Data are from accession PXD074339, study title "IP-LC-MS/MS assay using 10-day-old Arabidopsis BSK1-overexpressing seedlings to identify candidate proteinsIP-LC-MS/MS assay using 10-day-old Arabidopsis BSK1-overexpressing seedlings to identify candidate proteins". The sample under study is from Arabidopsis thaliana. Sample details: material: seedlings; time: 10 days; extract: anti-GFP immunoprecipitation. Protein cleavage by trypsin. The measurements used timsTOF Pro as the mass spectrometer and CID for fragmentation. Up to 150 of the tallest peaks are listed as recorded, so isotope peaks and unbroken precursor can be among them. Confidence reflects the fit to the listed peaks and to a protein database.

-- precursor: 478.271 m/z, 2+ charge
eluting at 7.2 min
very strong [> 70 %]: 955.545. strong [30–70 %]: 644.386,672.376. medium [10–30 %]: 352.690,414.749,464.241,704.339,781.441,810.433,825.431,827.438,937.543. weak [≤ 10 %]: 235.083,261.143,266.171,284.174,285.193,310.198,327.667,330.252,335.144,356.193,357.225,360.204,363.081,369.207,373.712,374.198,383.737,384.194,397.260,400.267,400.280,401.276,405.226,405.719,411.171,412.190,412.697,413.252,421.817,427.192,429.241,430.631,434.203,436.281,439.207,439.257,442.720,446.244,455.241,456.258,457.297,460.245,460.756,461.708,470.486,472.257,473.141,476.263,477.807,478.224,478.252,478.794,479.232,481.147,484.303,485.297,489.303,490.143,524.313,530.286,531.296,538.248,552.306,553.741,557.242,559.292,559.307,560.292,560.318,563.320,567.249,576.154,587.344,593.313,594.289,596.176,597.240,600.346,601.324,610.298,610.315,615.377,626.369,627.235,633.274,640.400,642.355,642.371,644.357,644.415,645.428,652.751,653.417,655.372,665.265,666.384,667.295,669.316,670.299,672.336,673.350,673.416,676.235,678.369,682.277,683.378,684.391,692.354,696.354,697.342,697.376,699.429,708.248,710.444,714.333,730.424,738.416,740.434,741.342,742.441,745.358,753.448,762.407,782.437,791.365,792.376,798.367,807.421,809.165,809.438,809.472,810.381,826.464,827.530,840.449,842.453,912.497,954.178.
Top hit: ISRDSIHK (prob. 0.65)
Precursor neutral mass: 954.527 Da
Fragment annotation: 284.174 y2; 397.260 y3; 842.453 y7; 357.225 b3; 472.257 b4; 559.292 b5; 672.376 b6; 809.438 b7; 405.226 b7^2; 369.207 y6-18^2; 825.431 y7-17; 531.296 a5; 781.441 a7; 955.545 p; 782.437 a7+i